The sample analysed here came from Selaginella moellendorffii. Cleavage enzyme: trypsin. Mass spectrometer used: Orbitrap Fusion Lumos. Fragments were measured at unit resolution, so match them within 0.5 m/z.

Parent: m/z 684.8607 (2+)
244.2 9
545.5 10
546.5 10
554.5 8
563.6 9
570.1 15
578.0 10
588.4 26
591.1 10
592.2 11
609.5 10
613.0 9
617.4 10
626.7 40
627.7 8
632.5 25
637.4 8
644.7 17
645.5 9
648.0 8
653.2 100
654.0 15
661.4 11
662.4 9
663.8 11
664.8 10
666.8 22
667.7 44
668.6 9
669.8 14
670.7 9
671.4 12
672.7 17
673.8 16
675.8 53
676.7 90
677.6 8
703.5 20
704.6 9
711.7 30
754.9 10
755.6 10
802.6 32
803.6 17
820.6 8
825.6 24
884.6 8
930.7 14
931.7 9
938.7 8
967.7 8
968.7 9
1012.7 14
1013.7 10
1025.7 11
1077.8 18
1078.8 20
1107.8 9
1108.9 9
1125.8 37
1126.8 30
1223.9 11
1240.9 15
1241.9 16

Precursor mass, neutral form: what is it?
Mass (neutral) 1367.707 Da, computed as (m/z − 1.00728) × 2.

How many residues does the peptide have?
Number of residues: 12.

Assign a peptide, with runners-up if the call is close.
WGIQM[Oxidation]GHSVLPK
P(correct): 95%
Not ruled out: n/a

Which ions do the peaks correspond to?
244.2 b_2 or y_2
563.6 y_10++ or b_10++
592.2 y_11++
632.5 b_5
671.4 b_6-H2O
675.8 prec-H2O++
884.6 y_8
1012.7 y_9 or b_9
1107.8 y_10-H2O or b_10-H2O
1125.8 y_10
1126.8 y_10 isotope